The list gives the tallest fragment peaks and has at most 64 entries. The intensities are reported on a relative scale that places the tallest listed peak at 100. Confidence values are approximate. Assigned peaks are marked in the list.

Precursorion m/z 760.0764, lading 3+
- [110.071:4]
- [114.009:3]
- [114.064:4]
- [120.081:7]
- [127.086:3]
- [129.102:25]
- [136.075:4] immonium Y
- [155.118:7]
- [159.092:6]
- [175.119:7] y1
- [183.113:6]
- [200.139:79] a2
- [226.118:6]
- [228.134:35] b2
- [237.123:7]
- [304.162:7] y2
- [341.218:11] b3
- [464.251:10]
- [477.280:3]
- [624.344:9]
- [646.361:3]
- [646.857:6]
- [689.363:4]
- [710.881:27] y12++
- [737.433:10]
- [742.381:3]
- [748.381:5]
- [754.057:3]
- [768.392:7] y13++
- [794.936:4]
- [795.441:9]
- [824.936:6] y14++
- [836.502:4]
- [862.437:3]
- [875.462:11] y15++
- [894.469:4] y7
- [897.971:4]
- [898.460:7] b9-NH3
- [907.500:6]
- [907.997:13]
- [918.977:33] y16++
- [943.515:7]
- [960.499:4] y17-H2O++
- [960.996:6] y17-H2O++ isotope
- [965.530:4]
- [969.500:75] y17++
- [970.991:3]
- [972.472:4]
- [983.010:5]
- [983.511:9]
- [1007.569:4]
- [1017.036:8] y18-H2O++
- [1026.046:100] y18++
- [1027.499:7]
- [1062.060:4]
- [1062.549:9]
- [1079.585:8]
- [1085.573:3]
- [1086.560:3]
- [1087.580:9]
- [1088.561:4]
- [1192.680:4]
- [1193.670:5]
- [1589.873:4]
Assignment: NILTSTLDGLRAEGLYKEER 0.99
Modified residues: none | Elemental formula: C98H164N28O34 | Theoretical neutral mass: 2277.1965 Da | Matched intensity: 61% | Cleavages seen: 10 of 19 | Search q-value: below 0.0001 | Organism: Akkermansia muciniphila

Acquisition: Origin (species): Akkermansia muciniphila ATCC BAA-835. The sample: strain: MucT (ATCC BAA-835); material: cells; medium: basal medium; treatment: vehicle control; time: 21 h. The proteins were cleaved with trypsin. Data were collected with HCD fragmentation on Orbitrap Exploris 480.